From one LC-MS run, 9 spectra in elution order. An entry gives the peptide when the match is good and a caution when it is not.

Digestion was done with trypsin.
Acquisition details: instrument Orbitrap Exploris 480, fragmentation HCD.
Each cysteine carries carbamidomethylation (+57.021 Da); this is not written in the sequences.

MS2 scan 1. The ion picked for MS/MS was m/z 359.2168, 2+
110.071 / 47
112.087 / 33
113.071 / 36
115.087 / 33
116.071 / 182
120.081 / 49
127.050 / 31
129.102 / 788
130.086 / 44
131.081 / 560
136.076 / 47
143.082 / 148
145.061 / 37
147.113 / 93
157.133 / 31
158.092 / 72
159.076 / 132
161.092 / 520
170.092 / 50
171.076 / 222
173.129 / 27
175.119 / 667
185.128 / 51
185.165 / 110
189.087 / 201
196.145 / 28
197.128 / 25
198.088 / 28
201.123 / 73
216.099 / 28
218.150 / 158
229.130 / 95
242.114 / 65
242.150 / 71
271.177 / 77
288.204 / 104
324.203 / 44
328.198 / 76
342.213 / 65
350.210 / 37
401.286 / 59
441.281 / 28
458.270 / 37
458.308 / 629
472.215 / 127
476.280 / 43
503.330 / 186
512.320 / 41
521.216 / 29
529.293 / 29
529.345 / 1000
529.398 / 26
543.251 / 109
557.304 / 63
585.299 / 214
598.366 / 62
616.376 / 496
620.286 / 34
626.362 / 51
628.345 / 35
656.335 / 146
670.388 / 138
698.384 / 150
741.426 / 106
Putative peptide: TSAGLIR
P(correct): 0.98
Mods: none
Elemental formula: C30H56N10O10
Monoisotopic mass: 716.4181 Da
Measured neutral mass: 716.419 Da
Stretches of unproven order: none
Labelled peaks:
- imm. R-NH3, 112.09
- int. SA-CO, 131.08
- y(1)-NH3, 158.09
- int. SA, 159.08
- a(2), 161.09
- b(2)-H2O, 171.08
- y(1), 175.12
- b(2), 189.09
- int. SAG-H2O, 198.09
- int. SAG, 216.10
- b(3)-H2O, 242.11
- int. AGL, 242.15
- y(2)-NH3, 271.18
- y(2), 288.20
- p-H2O++, 350.21
- y(3), 401.29
- y(4)-NH3, 441.28
- y(4), 458.31
- y(5)-NH3, 512.32
- y(5), 529.35
- y(6)-H2O, 598.37
- y(6), 616.38

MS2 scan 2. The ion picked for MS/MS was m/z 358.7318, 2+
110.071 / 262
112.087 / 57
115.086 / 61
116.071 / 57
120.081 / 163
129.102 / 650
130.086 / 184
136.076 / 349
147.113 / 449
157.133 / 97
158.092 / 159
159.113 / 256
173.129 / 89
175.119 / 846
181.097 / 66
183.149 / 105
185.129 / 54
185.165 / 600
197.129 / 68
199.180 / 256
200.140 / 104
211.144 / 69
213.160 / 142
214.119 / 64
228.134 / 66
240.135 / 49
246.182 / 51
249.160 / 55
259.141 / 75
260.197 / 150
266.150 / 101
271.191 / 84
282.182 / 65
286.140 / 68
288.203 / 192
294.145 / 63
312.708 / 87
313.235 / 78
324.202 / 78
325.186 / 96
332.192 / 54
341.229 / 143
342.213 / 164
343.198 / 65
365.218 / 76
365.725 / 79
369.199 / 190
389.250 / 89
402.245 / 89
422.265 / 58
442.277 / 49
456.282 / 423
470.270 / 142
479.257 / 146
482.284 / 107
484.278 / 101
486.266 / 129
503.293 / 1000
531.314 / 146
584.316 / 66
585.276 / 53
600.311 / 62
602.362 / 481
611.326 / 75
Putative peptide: none found
Measured neutral mass: 715.449 Da

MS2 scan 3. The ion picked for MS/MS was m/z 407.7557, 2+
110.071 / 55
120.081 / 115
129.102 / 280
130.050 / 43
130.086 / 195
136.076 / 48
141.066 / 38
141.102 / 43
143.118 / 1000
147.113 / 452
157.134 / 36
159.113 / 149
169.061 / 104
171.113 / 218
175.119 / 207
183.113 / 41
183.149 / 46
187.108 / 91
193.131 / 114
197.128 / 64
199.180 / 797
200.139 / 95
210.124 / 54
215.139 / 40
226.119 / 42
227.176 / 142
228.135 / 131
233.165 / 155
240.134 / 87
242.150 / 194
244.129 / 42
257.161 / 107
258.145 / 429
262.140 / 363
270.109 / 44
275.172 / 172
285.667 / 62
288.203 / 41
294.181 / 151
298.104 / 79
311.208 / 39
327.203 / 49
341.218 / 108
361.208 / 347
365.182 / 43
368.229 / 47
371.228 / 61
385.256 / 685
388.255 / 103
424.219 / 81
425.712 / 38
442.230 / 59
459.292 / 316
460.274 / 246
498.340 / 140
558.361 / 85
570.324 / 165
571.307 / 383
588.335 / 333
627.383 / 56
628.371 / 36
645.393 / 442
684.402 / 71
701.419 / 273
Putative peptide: LLEALQK
P(correct): 0.55
Runners-up: LLQVVDK, 0.35
The evidence is split between these peptides.
Measured neutral mass: 813.497 Da
Labelled peaks for the first candidate:
- y(1)-H2O, 129.10
- y(1)-NH3, 130.09
- y(1), 147.11
- a(2), 199.18
- b(2), 227.18
- y(2)-H2O, 257.16
- y(2)-NH3, 258.15
- y(2), 275.17
- y(5)-H2O++, 285.67
- y(3)-NH3, 371.23
- y(3), 388.26
- int. EALQ, 442.23
- y(4), 459.29
- y(5)-H2O, 570.32
- y(5)-NH3, 571.31
- y(5), 588.34
- y(6), 701.42

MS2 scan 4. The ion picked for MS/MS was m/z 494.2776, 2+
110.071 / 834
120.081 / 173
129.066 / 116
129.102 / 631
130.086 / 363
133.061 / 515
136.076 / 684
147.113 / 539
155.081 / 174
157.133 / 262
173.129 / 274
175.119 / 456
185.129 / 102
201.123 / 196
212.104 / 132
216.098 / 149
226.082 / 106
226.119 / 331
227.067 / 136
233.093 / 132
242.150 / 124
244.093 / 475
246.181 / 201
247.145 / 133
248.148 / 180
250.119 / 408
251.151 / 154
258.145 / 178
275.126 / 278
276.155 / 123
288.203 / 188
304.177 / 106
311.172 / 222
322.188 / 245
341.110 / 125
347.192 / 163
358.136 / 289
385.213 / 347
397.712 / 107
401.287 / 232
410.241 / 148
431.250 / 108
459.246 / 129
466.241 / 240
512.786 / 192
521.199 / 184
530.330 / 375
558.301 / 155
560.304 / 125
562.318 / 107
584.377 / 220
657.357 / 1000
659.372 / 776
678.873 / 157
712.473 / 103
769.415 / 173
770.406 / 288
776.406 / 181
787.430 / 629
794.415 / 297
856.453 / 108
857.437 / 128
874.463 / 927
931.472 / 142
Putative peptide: LSQEEILR
P(correct): 0.99
Mods: none
Elemental formula: C42H74N12O15
Monoisotopic mass: 986.5397 Da
Measured neutral mass: 986.541 Da
Stretches of unproven order: none
Labelled peaks:
- a(2), 173.13
- y(1), 175.12
- b(2), 201.12
- y(2), 288.20
- b(3)-H2O, 311.17
- y(6)-H2O++, 385.21
- y(3), 401.29
- y(4), 530.33
- y(5), 659.37
- y(6)-H2O, 769.42
- y(6)-NH3, 770.41
- y(6), 787.43
- y(7)-H2O, 856.45
- y(7)-NH3, 857.44
- y(7), 874.46
Further peaks fit a co-eluting peptide: DQNYPGAIAIHHPNVAEK, charge 4, m/z 494.25; its peaks: y(1) 147.11, b(2) 244.09, y(2) 276.16, y(3) 347.19, b(3) 358.14, b(4) 521.20, y(5) 560.30, y(6) 657.36, y(7) 794.42, y(8) 931.47

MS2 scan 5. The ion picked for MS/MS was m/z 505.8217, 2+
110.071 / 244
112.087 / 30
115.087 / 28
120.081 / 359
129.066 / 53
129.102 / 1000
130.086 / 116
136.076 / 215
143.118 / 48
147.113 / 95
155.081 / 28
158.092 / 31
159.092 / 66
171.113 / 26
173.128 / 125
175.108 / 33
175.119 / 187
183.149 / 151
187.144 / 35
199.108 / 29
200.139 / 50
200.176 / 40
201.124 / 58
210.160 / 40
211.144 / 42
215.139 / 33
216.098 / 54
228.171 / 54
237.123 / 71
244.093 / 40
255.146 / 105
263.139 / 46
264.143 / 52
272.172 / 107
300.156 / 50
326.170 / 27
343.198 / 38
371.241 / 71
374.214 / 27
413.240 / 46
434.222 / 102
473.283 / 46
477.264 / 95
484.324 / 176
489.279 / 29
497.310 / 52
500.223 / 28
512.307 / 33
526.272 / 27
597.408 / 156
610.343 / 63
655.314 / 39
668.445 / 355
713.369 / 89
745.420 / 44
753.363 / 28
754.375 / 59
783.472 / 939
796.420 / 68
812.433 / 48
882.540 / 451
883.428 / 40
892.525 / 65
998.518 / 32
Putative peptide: no peptide assigned
Measured neutral mass: 1009.629 Da

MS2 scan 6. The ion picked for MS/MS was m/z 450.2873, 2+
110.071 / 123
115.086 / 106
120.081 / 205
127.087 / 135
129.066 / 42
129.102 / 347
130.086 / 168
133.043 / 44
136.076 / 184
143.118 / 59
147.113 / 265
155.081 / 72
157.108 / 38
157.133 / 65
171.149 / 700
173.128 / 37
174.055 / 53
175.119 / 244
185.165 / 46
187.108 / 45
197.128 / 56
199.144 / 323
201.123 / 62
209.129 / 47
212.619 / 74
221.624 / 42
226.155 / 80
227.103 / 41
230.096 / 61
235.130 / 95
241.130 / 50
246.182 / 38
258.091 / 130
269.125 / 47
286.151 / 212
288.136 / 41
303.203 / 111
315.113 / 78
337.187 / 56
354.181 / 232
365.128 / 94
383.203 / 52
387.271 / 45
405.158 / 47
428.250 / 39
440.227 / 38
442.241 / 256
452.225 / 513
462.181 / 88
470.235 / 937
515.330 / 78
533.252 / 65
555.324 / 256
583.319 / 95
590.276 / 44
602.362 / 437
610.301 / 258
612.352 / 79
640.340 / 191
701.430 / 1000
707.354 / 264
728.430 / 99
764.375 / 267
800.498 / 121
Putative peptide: VVVSQLVR
P(correct): 0.95
Mods: none
Elemental formula: C40H74N12O11
Monoisotopic mass: 898.5600 Da
Measured neutral mass: 898.560 Da
Stretches of unproven order: L6-V7
Labelled peaks:
- y(1)-H2O, 157.11
- a(2), 171.15
- y(1), 175.12
- b(2), 199.14
- y(3), 387.27
- int. VSQL, 428.25
- y(4), 515.33
- y(5), 602.36
- y(6), 701.43
- y(7), 800.50

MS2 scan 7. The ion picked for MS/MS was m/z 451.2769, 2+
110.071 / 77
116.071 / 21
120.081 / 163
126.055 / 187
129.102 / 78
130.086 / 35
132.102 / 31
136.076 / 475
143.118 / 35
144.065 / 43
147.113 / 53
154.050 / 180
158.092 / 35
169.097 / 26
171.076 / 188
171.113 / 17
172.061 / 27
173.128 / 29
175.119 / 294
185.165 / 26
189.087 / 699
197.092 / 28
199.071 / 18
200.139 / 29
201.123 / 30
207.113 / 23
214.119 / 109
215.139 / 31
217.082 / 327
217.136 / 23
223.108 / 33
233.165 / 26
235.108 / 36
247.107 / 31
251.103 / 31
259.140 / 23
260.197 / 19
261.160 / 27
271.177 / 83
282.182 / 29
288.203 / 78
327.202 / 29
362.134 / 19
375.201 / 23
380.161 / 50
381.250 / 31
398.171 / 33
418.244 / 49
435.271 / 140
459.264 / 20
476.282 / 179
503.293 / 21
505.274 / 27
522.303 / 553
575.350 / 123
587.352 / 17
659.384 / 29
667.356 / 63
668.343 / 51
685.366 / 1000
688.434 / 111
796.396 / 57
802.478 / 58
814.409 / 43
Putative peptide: VNLVSITR
P(correct): 0.90
Mods: none
Elemental formula: C39H72N12O12
Monoisotopic mass: 900.5393 Da
Measured neutral mass: 900.539 Da
Stretches of unproven order: S5-T7
Labelled peaks:
- y(1)-NH3, 158.09
- y(1), 175.12
- b(2)-NH3, 197.09
- b(2), 214.12
- y(2)-NH3, 259.14
- b(3), 327.20
- y(4), 476.28
- y(5), 575.35
- y(6), 688.43
- y(7), 802.48

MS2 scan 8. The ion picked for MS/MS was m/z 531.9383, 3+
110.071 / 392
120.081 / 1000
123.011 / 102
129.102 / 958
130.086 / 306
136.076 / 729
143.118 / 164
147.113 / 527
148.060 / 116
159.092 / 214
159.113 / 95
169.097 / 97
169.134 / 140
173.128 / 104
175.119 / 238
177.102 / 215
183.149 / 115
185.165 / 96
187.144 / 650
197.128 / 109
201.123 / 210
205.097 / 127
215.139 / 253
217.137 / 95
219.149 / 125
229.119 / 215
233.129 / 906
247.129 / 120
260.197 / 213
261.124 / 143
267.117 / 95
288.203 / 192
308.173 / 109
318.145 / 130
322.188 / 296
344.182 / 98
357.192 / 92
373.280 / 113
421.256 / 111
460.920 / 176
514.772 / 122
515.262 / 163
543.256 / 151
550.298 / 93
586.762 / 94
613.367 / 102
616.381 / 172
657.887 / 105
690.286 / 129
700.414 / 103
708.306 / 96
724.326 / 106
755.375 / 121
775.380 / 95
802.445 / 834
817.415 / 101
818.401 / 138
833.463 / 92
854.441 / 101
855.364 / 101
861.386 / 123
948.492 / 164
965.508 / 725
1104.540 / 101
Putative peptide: TLGFASYVEMGYKK
P(correct): 0.90
Mods: none
Elemental formula: C74H112N16O21S
Monoisotopic mass: 1592.7909 Da
Measured neutral mass: 1592.793 Da
Stretches of unproven order: T1-L2, G3-A5, S6-Y7, E9-K13
Labelled peaks:
- imm. F, 120.08
- y(1)-H2O, 129.10
- y(1)-NH3, 130.09
- imm. Y, 136.08
- y(1), 147.11
- a(2), 187.14
- b(2)-H2O, 197.13
- b(2), 215.14
- y(6), 755.38
- y(7), 854.44
- y(9), 1104.54

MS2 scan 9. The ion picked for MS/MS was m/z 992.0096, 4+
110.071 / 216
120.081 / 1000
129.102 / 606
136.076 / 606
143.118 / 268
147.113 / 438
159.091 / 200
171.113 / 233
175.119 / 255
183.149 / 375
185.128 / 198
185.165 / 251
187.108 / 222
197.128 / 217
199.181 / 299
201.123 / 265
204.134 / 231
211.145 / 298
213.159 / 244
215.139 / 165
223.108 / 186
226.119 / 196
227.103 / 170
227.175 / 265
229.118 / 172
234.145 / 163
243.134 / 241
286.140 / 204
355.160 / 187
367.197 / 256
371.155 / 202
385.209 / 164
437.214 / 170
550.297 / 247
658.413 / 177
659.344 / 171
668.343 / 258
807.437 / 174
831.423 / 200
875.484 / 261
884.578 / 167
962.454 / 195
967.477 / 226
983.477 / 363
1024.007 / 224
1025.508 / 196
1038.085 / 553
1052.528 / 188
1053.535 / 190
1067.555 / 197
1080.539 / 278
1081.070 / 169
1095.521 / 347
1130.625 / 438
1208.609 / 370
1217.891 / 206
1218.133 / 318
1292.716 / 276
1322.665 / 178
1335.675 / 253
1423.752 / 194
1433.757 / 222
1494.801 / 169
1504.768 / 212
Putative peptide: MKTDIEIAQEATM[Oxidation]KPITEIAQGLDLLEDEIELYGK
P(correct): 0.85
Mods: oxidation on M13
Elemental formula: C173H286N40O61S2
Monoisotopic mass: 3963.9949 Da
Measured neutral mass: 3964.009 Da
Stretches of unproven order: M1-I7, A8-E18, A20-D24, E27-L32
Labelled peaks:
- y(1)-H2O, 129.10
- imm. Y, 136.08
- y(1), 147.11
- y(2)-NH3, 187.11
- y(2), 204.13
- y(3), 367.20
- b(7), 831.42
- b(18)++, 1024.01
- b(19)++, 1080.54
- y(9), 1095.52
- y(10), 1208.61
- b(24)++, 1322.67